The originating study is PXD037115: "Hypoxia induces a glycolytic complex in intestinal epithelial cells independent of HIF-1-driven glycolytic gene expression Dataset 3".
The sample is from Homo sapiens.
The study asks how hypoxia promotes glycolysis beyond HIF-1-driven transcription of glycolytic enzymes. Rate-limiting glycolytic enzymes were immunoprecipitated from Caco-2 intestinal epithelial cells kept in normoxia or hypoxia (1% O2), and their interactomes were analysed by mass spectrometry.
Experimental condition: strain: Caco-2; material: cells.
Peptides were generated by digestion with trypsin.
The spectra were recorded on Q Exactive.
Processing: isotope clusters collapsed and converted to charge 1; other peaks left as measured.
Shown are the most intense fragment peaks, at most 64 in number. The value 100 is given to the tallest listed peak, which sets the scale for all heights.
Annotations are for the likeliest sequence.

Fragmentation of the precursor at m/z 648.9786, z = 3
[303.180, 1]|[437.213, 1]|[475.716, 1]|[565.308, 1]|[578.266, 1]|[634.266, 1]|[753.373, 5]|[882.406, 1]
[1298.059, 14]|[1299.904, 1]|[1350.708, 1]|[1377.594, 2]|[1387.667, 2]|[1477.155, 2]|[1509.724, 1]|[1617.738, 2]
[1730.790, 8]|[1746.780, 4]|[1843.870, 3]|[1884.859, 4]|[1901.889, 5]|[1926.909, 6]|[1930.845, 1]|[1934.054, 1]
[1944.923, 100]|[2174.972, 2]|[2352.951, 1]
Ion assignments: {"y3": 437.213, "y4": 565.308, "y6": 753.373, "y7": 882.406, "y11": 1350.708, "y14": 1730.790, "y15": 1843.870, "precursor": 1944.923}
Matches: {"TLNDELEIIEGMKFDR, carrying a sodium ion in place of a proton (+21.982 Da) at an undetermined site": "40%"}